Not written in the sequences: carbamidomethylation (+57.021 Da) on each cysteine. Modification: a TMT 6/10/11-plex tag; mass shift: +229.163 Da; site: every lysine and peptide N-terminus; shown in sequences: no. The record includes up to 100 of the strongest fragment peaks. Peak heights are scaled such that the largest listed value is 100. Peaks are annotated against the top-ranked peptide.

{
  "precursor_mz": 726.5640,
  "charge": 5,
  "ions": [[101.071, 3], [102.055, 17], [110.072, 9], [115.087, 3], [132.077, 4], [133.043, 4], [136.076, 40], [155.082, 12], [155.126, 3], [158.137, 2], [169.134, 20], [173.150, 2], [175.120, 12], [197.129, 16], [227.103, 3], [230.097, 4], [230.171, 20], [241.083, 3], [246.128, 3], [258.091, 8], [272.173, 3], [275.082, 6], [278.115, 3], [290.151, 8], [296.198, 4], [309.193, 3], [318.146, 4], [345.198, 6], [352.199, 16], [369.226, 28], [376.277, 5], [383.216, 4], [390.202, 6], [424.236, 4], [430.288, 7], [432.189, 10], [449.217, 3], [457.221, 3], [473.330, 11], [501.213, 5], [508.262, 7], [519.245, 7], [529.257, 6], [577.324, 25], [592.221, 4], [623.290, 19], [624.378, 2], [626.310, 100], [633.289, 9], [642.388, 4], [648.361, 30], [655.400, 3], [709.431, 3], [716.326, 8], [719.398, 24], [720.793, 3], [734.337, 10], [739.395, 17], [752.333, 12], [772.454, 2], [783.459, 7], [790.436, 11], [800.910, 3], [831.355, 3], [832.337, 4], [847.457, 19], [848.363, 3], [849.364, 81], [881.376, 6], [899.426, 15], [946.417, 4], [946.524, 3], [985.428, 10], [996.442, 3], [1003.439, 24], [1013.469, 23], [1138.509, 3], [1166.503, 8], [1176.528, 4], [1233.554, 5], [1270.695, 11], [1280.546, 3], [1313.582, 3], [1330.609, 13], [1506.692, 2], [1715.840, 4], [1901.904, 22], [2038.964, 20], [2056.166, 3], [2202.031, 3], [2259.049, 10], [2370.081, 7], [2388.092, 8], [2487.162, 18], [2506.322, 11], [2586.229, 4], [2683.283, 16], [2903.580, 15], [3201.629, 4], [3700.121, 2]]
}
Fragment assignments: 175.120 -> y1; 383.216 -> y3; 1270.695 -> y8; 424.236 -> y8 3+; 800.910 -> y11 2+; 1715.840 -> y12; 1901.904 -> y14; 2038.964 -> y15; 2202.031 -> y16; 2259.049 -> y17; 2388.092 -> y18; 2586.229 -> y20; 2683.283 -> y21; 430.288 -> b2; 577.324 -> b3; 648.361 -> b4; 719.398 -> b5; 790.436 -> b6; 847.457 -> b7; 946.524 -> b8; 2487.162 -> b22; 2370.081 -> y18-H2O; 655.400 -> b5-CH4SO; 783.459 -> b7-CH4SO; 296.198 -> int(VPV); 624.378 -> int(KEH); 101.071 -> immonium Q; 102.055 -> immonium E; 110.072 -> immonium H; 133.043 -> immonium C(cam); 136.076 -> immonium Y; 230.171 -> cleaved tag
Best match: SIM(ox)AAAGVPVVEGYHGEDQSDQCLKEHAR
Probability: 99%
Runners-up: none
Calculated monoisotopic mass: 3627.7816 Da | Mass error: +0.6 ppm | Intensity explained: 36% | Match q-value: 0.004 | Organism: Homo sapiens | Residues whose order the peaks leave open: S1-I2, G16-E17, Q19-D21, C23-E26, H27-A28

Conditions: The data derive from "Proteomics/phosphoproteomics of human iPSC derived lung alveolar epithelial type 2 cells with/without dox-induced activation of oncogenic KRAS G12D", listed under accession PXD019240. Organism(s): Homo sapiens. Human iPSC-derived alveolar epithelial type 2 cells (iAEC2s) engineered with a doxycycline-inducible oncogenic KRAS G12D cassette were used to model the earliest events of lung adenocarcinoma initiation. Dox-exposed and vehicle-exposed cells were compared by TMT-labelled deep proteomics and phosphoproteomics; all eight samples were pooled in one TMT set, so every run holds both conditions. The sample: strain: iPSC line with NKX2-1 GFP and SFTPC tdTomato reporters; material: iPSC-derived alveolar epithelial type 2 cells; genotype: doxycycline-inducible KRAS G12D in AAVS1; extract: whole proteome; tmt mix: doxycycline vs vehicle. Protein cleavage by trypsin. The experiment used Q Exactive HF-X as its mass spectrometer. The peak lists were processed by MaxQuant, which moves fragments of known charge to their 1+ m/z.